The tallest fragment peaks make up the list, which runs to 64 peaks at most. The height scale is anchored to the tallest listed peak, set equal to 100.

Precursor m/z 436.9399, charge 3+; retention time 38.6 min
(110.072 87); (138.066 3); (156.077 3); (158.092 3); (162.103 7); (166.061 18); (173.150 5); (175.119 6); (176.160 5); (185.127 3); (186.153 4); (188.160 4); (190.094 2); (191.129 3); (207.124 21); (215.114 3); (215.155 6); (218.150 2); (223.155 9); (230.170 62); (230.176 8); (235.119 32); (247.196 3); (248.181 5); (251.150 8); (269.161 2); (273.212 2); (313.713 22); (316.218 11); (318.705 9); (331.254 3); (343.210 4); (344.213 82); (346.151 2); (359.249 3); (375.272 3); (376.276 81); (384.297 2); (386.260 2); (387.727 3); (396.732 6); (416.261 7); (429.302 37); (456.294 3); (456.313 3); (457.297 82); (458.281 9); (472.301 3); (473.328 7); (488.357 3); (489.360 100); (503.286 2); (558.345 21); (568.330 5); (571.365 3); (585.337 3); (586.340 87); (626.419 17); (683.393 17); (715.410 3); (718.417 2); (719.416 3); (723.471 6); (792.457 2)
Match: (+229.16)-NIEPHLK(+229.16)
Probability: 99%
Other possibilities: none
Modifications: a TMT 6/10/11-plex tag on the N-terminus and a TMT 6/10/11-plex tag on K7
Intensity explained: 81%
Cleavages seen: 6 of 6
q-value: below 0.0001
Protein: Origin recognition complex subunit 5 (ORC5, O43913)
Location: 256-262
Species: Homo sapiens
Assignments:
(110.072 87) immonium H; (138.066 3) n/a; (156.077 3) n/a; (158.092 3) n/a; (162.103 7) n/a; (166.061 18) n/a; (173.150 5) n/a; (175.119 6) n/a; (176.160 5) n/a; (185.127 3) n/a; (186.153 4) n/a; (188.160 4) n/a; (190.094 2) n/a; (191.129 3) n/a; (207.124 21) int(PH-CO); (215.114 3) n/a; (215.155 6) n/a; (218.150 2) n/a; (223.155 9) int(HL-CO); (230.170 62) intact tag; (230.176 8) n/a; (235.119 32) int(PH); (247.196 3) n/a; (248.181 5) n/a; (251.150 8) int(HL); (269.161 2) n/a; (273.212 2) n/a; (313.713 22) y3 2+; (316.218 11) a1; (318.705 9) n/a; (331.254 3) n/a; (343.210 4) n/a; (344.213 82) b1; (346.151 2) n/a; (359.249 3) y1-NH3; (375.272 3) n/a; (376.276 81) y1; (384.297 2) n/a; (386.260 2) n/a; (387.727 3) n/a; (396.732 6) n/a; (416.261 7) n/a; (429.302 37) a2; (456.294 3) n/a; (456.313 3) n/a; (457.297 82) b2; (458.281 9) n/a; (472.301 3) n/a; (473.328 7) n/a; (488.357 3) n/a; (489.360 100) y2; (503.286 2) n/a; (558.345 21) a3; (568.330 5) b3-H2O; (571.365 3) n/a; (585.337 3) n/a; (586.340 87) b3; (626.419 17) y3; (683.393 17) b4; (715.410 3) n/a; (718.417 2) n/a; (719.416 3) n/a; (723.471 6) y4; (792.457 2) n/a

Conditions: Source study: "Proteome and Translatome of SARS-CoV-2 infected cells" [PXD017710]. Taxon: Homo sapiens. The enzyme used for digestion was trypsin. The instrument in this experiment was Q Exactive HF; ions were fragmented by HCD.